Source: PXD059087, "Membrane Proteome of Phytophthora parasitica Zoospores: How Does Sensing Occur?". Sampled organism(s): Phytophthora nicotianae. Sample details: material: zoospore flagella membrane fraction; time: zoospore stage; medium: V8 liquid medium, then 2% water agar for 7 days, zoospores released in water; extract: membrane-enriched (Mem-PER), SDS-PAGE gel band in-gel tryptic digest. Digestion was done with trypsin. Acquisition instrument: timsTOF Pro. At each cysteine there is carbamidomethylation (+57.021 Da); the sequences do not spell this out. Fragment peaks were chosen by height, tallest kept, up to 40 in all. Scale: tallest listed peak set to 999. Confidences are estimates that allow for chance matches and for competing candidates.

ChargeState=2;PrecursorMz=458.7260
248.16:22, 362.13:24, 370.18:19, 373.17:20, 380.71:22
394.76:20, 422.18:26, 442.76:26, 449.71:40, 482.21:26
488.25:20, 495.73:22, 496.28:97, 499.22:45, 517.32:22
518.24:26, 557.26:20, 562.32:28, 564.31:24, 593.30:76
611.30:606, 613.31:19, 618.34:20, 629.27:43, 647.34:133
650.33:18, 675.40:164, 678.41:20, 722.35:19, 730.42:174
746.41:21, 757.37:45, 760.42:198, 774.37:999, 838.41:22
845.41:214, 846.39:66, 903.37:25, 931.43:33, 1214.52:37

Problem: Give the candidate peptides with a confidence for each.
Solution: AAYN[Deamidated]TFTK
Est. probability: 0.99
Lower-ranked matches: n/a

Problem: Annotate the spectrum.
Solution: 248.16 -> y2; 496.28 -> y4; 593.30 -> y5-H2O; 611.30 -> y5; 774.37 -> y6; 845.41 -> y7

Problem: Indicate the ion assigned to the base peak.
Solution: Identity of m/z 774.37: y6 - the last 6 residues (YNTFTK), charge 1+.

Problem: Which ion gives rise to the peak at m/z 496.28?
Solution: The ion at m/z 496.28 is y4, corresponding to the last 4 residues (TFTK), charge 1+.

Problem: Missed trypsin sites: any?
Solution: No, none.